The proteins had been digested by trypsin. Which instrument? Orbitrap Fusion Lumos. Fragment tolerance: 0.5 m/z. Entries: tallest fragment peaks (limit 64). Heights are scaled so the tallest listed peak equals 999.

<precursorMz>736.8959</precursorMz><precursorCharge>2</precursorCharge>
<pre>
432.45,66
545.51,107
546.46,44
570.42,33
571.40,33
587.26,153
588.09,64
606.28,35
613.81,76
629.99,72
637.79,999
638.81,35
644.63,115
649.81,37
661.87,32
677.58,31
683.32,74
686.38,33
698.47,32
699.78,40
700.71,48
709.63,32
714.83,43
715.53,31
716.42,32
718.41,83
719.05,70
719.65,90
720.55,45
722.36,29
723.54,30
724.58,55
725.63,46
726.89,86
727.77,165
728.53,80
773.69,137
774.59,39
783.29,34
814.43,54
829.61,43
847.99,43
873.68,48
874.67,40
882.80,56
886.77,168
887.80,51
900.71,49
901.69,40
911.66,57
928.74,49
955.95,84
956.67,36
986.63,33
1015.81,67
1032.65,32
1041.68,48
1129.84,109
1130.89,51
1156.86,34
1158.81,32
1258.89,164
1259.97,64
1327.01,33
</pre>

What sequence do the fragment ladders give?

The 2+ precursor at m/z 736.8959 corresponds to a neutral mass of 1471.777 Da.

Starting from water plus a proton (19.018), the y series reads from the C-terminus:
y? 432.45: +413.43 = a stretch of undetermined residues
y? 545.51: +113.06 = L/I
y? 644.63: +99.12 = V
y? 773.69: +129.06 = E
y? 886.77: +113.08 = L/I
y? 1015.81: +129.04 = E
y? 1129.84: +114.03 = N
y? 1258.89: +129.05 = E
Last y ion to MH+: 213.89 = maybe D + V, or L/I + T; order not shown

b ions, from the N-terminus, starting at a proton (1.007):
b? 829.61: +828.60 = a stretch of undetermined residues
b? 928.74: +99.13 = V
b? 1041.68: +112.94 = L/I
b? 1156.86: +115.18 = D
b? 1327.01: +170.15 = maybe A + V, or G + L/I; order not shown
Last b ion to MH+ minus water: 127.76 = K/Q

The steps fix [213.89]ENELEVLD[170.15](K/Q), where a mass stands for residues that they leave open. L is written for L/I.

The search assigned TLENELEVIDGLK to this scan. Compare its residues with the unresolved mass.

The gap of 213.89 is TL, calculated 214.132.
The gap of 170.15 is GL, calculated 170.106.
Peptide mass: 1471.777 Da (calculated).

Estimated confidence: secure, 99%
Peak annotations:
| m/z | ion |
|---|---|
| 432.45 | y4 |
| 545.51 | y5 |
| 546.46 | y5 isotope |
| 570.42 | b5-NH3 |
| 629.99 | y11^2 |
| 644.63 | y6 |
| 773.69 | y7 |
| 774.59 | y7 isotope |
| 829.61 | b7 |
| 886.77 | y8 |
| 887.80 | y8 isotope |
| 900.71 | a8 |
| 911.66 | b8-NH3 |
| 928.74 | b8 |
| 1015.81 | y9 |
| 1041.68 | b9 |
| 1129.84 | y10 |
| 1130.89 | y10 isotope |
| 1156.86 | b10 |
| 1258.89 | y11 |
| 1259.97 | y11 isotope |
| 1327.01 | b12 |